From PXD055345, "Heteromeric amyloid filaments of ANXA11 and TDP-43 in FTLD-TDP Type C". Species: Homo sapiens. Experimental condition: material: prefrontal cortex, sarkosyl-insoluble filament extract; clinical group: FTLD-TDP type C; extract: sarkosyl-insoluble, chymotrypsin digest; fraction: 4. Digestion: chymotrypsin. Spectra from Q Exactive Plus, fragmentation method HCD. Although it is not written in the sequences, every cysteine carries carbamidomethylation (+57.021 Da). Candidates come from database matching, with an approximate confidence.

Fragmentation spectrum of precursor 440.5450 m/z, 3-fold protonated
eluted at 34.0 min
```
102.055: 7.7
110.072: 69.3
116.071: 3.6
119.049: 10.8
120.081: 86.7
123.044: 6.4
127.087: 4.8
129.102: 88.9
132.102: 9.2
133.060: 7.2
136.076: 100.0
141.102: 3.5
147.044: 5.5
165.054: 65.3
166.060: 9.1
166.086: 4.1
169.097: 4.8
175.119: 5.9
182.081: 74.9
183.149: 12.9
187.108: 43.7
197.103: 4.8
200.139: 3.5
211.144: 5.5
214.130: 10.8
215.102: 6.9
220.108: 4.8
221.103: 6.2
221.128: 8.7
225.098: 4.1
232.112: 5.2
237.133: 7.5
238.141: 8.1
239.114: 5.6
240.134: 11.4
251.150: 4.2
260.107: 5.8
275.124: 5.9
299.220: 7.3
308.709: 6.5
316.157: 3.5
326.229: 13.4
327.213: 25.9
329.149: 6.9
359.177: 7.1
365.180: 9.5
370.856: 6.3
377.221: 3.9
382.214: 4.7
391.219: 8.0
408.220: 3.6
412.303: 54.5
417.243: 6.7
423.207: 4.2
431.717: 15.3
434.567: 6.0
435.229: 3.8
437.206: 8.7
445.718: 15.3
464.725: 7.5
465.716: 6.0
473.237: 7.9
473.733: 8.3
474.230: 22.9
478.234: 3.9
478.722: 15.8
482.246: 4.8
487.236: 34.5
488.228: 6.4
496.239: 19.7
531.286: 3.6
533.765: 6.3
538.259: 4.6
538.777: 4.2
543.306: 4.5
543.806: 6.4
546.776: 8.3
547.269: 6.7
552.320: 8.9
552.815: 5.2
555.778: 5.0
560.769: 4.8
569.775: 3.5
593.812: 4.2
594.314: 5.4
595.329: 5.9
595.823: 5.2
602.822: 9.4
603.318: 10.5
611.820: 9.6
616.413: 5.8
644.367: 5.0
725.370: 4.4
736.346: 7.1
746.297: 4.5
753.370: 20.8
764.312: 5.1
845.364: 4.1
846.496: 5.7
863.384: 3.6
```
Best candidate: KVCVEHHTFY (prob. 0.90)
PTMs: only the fixed ones | Precursor mass error: +0.2 ppm | Bond coverage: 4 of 9 | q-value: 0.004 | Organism: Homo sapiens | Residues whose order the peaks leave open: K1-H6
Assignments:
182.08 → y1
329.15 → y2
753.37 → b6
445.72 → b7(2+)
496.24 → b8(2+)
569.78 → b9(2+)
275.12 → y4-H2O(2+)
211.14 → b2-NH3
736.35 → b6-NH3
437.21 → b7-NH3(2+)
487.24 → b8-H2O(2+)
560.77 → b9-H2O(2+)
725.37 → a6
359.18 → VCV internal
102.06 → immonium E
110.07 → immonium H
120.08 → immonium F
136.08 → immonium Y